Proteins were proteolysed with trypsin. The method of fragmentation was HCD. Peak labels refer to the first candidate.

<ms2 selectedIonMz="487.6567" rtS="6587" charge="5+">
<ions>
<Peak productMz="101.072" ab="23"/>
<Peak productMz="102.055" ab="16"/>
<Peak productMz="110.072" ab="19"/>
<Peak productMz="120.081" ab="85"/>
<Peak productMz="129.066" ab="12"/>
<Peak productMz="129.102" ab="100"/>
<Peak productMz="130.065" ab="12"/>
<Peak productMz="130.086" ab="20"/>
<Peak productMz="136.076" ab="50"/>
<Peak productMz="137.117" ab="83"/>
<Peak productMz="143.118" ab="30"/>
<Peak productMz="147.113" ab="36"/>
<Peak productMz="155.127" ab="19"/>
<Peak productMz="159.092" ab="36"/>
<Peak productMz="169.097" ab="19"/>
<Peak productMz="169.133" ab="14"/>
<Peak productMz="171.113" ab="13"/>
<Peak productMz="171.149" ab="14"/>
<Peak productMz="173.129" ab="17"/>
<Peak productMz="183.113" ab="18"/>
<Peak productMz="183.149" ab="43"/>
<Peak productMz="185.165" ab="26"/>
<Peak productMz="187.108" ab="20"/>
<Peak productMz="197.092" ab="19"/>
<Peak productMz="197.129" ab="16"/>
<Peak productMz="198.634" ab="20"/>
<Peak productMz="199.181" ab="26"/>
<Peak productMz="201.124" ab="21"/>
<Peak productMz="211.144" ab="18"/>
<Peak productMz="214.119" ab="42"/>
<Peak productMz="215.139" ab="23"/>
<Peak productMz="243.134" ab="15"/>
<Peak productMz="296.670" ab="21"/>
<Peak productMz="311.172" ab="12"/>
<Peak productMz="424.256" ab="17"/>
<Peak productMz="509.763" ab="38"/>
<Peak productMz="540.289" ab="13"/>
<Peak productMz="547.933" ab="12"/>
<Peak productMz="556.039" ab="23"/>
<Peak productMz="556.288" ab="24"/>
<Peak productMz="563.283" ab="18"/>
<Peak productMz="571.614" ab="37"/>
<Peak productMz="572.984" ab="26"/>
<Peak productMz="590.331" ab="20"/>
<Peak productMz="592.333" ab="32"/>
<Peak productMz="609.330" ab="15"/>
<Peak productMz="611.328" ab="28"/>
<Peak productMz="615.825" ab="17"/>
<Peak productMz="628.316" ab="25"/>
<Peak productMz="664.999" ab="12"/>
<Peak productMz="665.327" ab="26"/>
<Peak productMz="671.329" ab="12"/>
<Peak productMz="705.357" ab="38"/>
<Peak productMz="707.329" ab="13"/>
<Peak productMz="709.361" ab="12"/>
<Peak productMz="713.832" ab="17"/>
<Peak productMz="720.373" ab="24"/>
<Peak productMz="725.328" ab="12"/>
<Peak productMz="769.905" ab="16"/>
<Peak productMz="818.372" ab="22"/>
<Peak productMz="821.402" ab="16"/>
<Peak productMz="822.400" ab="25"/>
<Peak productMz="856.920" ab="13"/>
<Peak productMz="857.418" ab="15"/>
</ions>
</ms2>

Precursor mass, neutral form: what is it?
By the relation M = (m/z − 1.00728) × 5, M is 2433.247 Da.

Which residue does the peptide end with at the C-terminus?
Lysine (K)

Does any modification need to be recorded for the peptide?
Yes: deamidation on N16.

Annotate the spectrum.
101.072: immonium Q, 102.055: immonium E, 129.102: y(1)-H2O, 130.086: y(1)-NH3, 136.076: immonium Y, 147.113: y(1), 159.092: immonium W, 197.092: b(2)-NH3, 214.119: b(2), 311.172: b(3), 424.256: b(4), 547.933: y(12)^3+, 563.283: y(8)^2+, 571.614: y(13)^3+, 590.331: y(4), 609.330: b(6), 628.316: y(15)^3+, 705.357: y(5), 713.832: y(10)^2+, 821.402: y(12)^2+, 856.920: y(13)^2+, 857.418: y(13)^2+ iso1

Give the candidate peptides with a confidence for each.
VNPIQGLASKWDYEKN(deam)EWKK
Est. probability: 0.99

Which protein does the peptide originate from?
Cytochrome c oxidase subunit 4 isoform 1, mitochondrial (COX4I1, P13073), residues 150 to 169.

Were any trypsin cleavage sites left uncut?
missed=3; after K10, K15 and K19.